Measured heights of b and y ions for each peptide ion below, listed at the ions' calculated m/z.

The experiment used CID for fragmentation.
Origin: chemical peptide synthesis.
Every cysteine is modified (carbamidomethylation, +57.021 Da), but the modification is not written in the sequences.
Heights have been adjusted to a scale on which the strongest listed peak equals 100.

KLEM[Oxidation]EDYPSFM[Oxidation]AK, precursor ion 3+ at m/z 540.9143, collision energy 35
183.096;0.1 [y3++]
186.118;0.1 [b3++]
218.150;0.7 [y2]
242.186;1.0 [b2]
259.636;0.1 [b4++]
300.147;0.1 [y5++]
324.157;0.9 [b5++]
348.673;100.0 [y6++]
365.185;1.3 [y3]
371.229;1.9 [b3]
381.671;8.2 [b6++]
430.205;8.6 [y7++]
463.202;52.9 [b7++]
487.718;0.1 [y8++]
512.254;20.2 [y4]
518.264;2.2 [b4]
552.239;0.2 [y9++]
555.245;4.1 [b9++]
599.286;18.5 [y5]
625.757;0.9 [y10++]
628.779;0.8 [b10++]
647.307;1.9 [b5]
690.278;1.6 [y11++]
696.339;68.7 [y6]
702.297;1.5 [b11++]
737.815;2.5 [b12++]
762.334;63.5 [b6]
859.402;2.3 [y7]
925.397;62.9 [b7]
974.429;0.1 [y8]
1109.482;0.1 [b9]

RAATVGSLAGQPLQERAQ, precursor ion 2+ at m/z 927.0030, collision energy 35
299.183;1.2 [b3]
374.215;20.8 [y3]
400.230;2.6 [b4]
414.240;0.7 [b9++]
442.751;0.2 [b10++]
499.299;4.0 [b5]
503.257;3.7 [y4]
506.780;0.6 [b11++]
549.289;1.2 [y10++]
555.307;1.9 [b12++]
556.320;6.1 [b6]
631.316;5.5 [y5]
643.352;5.6 [b7]
649.347;0.9 [y12++]
675.878;0.5 [b14++]
727.392;1.5 [y14++]
740.399;4.2 [b15++]
744.400;2.3 [y6]
756.436;15.9 [b8]
777.915;1.0 [y15++]
813.434;6.1 [y16++]
818.450;81.6 [b16++]
827.473;27.2 [b9]
841.453;38.1 [y7]
848.952;1.0 [y17++]
853.968;49.4 [b17++]
884.495;18.5 [b10]
969.511;6.0 [y8]
1012.553;100.0 [b11]
1026.533;21.4 [y9]
1097.570;20.2 [y10]
1109.606;2.9 [b12]
1210.654;11.8 [y11]
1222.690;23.7 [b13]
1297.686;17.7 [y12]
1350.749;18.8 [b14]
1354.707;27.0 [y13]
1453.776;10.5 [y14]
1479.791;39.0 [b15]
1554.823;4.6 [y15]
1625.861;10.1 [y16]
1635.893;0.4 [b16]
1696.898;14.3 [y17]
1706.930;1.3 [b17]

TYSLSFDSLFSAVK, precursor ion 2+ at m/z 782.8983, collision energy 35
246.181;5.6 [y2]
265.118;17.6 [b2]
317.218;12.1 [y3]
352.150;13.6 [b3]
376.221;5.0 [y7++]
404.250;40.3 [y4]
465.234;7.0 [b4]
507.269;7.2 [y9++]
551.319;59.9 [y5]
552.266;26.7 [b5]
607.327;3.9 [y11++]
650.843;23.7 [y12++]
664.403;28.5 [y6]
699.335;10.2 [b6]
732.374;9.2 [y13++]
751.435;71.9 [y7]
814.362;19.2 [b7]
866.462;61.5 [y8]
901.394;7.6 [b8]
1013.530;81.9 [y9]
1014.478;46.0 [b9]
1100.562;100.0 [y10]
1161.546;13.2 [b10]
1213.646;26.3 [y11]
1248.578;4.9 [b11]
1300.678;77.0 [y12]
1319.615;6.9 [b12]
1418.684;22.3 [b13]

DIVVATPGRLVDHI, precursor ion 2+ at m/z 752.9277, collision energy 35
229.118;8.6 [b2]
269.161;9.2 [y2]
328.187;28.5 [b3]
384.188;8.9 [y3]
427.255;14.1 [b4]
453.761;7.0 [y8++]
455.261;1.1 [b9++]
483.256;3.9 [y4]
498.292;13.5 [b5]
504.285;5.7 [y9++]
539.804;8.9 [y10++]
561.338;0.4 [b11++]
589.338;24.2 [y11++]
596.340;3.4 [y5]
599.340;12.4 [b6]
618.851;0.3 [b12++]
638.872;32.9 [y12++]
687.380;60.2 [b13++]
695.414;15.0 [y13++]
696.393;49.4 [b7]
809.463;4.5 [y7]
906.516;100.0 [y8]
909.515;8.1 [b9]
1007.563;53.3 [y9]
1022.599;5.9 [b10]
1078.600;54.0 [y10]
1121.668;26.2 [b11]
1177.669;20.9 [y11]
1236.695;40.6 [b12]
1276.737;2.5 [y12]
1373.754;0.7 [b13]

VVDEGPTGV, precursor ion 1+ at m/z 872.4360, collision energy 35
276.155;2.5 [y3]
314.171;1.8 [b3]
373.208;87.7 [y4]
430.230;100.0 [y5]
443.214;3.5 [b4]
500.235;19.6 [b5]
559.272;37.6 [y6]
597.288;3.8 [b6]
674.299;97.7 [y7]
698.336;45.4 [b7]
755.357;72.5 [b8]
773.368;10.0 [y8]